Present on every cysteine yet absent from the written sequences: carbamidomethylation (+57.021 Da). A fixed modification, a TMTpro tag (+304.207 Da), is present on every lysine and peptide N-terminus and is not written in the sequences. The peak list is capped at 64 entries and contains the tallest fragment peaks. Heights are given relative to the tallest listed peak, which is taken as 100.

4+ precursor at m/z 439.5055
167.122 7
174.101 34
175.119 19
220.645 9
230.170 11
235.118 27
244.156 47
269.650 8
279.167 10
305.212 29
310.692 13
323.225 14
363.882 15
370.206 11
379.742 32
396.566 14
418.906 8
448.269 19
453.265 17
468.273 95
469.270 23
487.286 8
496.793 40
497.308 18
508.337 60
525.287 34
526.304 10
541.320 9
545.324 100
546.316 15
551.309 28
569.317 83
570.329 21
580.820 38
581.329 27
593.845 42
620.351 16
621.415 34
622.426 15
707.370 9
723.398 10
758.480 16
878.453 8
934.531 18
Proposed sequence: YTPPPHHIGK
Certainty: high
Error: -11.1 ppm | Matched intensity: 54% | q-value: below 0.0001 | Species: Homo sapiens | Precursor neutral mass: 1753.993 Da
Labelled peaks: [(305.212, "intact tag"), (363.882, "y7+++"), (379.742, "y4++"), (448.269, "y5++"), (468.273, "b1"), (496.793, "y6++"), (508.337, "y2"), (541.320, "a2"), (545.324, "y7++"), (551.309, "b2-H2O"), (569.317, "b2"), (593.845, "y8++"), (621.415, "y3"), (758.480, "y4")]

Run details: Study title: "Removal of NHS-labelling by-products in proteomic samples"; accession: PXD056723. The study's record names Homo sapiens and Bos taurus. Recorded for this sample: strain: Expi293; material: cell line tryptic peptides; treatment: Tris quench. The digest was prepared with trypsin. Instrument: Orbitrap Ascend; fragmentation: HCD.